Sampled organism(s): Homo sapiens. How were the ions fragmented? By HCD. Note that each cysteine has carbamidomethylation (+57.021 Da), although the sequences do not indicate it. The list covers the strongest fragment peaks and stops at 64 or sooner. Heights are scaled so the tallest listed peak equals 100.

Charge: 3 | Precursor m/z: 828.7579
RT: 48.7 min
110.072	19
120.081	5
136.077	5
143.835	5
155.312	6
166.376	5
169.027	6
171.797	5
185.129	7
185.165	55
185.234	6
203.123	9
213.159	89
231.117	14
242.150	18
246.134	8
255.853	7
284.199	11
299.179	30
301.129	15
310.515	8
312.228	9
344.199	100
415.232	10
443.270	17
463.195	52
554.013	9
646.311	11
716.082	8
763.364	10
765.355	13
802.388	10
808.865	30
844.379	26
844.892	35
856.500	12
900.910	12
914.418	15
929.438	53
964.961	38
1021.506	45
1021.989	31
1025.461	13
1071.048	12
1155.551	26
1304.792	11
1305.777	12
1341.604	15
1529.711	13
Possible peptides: {"VLMVLAGLASSTADIQHNTVHYGS": "99%"}
Mods: none; Monoisotopic mass: 2483.2479 Da; Precursor mass error: +1.6 ppm; Organism: Homo sapiens; Order not shown by the fragments: V1-L2, G7-L8, S11-T12, A13-D14, I15-Q16, H17-V20, H21-S24
Ions assigned:
110.072 → immonium H
136.077 → immonium Y
185.129 → LA internal
185.165 → a2
203.123 → MV-CO internal
213.159 → b2
231.117 → MV internal
242.150 → IQ internal
284.199 → VLA internal
301.129 → HY internal
344.199 → b3
443.270 → b4
463.195 → y4
765.355 → y14++
808.865 → y15++
844.379 → y16++
914.418 → y8
929.438 → y18++
964.961 → y19++
1021.506 → y20++
1025.461 → y9-NH3
1071.048 → y21++
1155.551 → y10
1341.604 → y12
1529.711 → y14